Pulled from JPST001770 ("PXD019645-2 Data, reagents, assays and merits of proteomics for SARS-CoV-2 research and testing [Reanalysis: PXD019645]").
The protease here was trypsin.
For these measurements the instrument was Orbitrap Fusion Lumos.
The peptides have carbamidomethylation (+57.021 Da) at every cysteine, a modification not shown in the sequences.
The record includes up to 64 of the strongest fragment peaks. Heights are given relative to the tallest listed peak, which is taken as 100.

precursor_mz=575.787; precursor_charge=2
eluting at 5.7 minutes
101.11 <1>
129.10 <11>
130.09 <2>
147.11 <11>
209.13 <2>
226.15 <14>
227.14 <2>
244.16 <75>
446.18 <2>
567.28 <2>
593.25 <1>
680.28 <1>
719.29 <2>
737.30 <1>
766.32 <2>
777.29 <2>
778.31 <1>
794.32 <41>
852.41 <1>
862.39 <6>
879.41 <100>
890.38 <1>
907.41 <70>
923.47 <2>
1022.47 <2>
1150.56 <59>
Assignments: 101.11 is K immonium | 129.10 is y1-H2O | 130.09 is y1-NH3 | 147.11 is y1 | 226.15 is y2-H2O | 227.14 is y2-NH3 | 244.16 is y2 | 446.18 is b3 | 567.28 is parent-NH3²⁺ | 593.25 is b4 | 680.28 is b5 | 719.29 is b6-H2O | 737.30 is b6 | 766.32 is a7 | 777.29 is b7-NH3 | 794.32 is b7 | 879.41 is a8 | 890.38 is b8-NH3 | 907.41 is b8 | 1150.56 is parent
Sequence: RCEFSGGIPK
ID confidence: 99%
Other candidates: none
Modifications: only the fixed ones
Formula: C49H79N15O15S
Bonds covered: 7 of 9
Precursor neutral mass: 1149.559 Da